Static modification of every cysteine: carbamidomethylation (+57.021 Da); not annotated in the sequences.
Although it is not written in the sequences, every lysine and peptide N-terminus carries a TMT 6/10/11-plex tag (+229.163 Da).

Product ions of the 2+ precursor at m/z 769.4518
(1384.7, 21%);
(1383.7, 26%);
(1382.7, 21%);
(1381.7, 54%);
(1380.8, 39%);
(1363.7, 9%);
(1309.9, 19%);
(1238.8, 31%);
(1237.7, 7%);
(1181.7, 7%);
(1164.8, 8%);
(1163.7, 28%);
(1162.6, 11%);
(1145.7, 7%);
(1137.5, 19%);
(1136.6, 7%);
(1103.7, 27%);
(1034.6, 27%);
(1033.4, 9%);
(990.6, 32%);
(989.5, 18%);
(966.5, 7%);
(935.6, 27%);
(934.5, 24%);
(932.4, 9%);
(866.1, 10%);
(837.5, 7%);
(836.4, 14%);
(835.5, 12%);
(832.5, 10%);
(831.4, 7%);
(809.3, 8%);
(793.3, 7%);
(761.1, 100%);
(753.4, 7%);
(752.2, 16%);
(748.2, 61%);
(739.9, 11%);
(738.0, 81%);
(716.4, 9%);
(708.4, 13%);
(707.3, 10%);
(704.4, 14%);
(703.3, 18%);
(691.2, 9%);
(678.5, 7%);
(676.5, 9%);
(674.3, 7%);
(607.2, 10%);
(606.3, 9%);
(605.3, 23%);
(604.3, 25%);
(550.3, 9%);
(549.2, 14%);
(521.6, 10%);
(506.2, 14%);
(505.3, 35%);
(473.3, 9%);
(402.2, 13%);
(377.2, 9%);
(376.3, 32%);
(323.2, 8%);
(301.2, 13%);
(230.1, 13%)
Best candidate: ATFGTQVVEK, probability 99%
Calculated monoisotopic mass: 1536.8917 Da | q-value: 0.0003 | Organism: Homo sapiens | Specificity: one end was not made by the enzyme | Stretches of unproven order: none
Assigned peaks: b1 (301.2), y1 (376.3), y1 iso1 (377.2), b2 (402.2), y2 (505.3), y2 iso1 (506.2), b3 (549.2), y3 (604.3), b4 (606.3), y4 (703.3), b5 (707.3), y5 (831.4), b6 (835.5), y6 (932.4), b7 (934.5), y7 (989.5), y8 (1136.6), b9-NH3 (1145.7), b9 (1162.6), y9 (1237.7)

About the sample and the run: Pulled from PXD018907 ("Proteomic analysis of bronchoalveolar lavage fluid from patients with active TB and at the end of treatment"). This one is from Homo sapiens. The sample: material: bronchoalveolar lavage fluid supernatant; mixed groups: active TB pretreatment and end of treatment in one TMT set; extract: albumin and IgG depleted, C18 StageTip fractionated peptides; fraction: fraction 3. The protease used was trypsin. MS instrument: Orbitrap Fusion Lumos | fragmentation: CID. Fragments were measured at unit resolution, so match them within 0.5 m/z.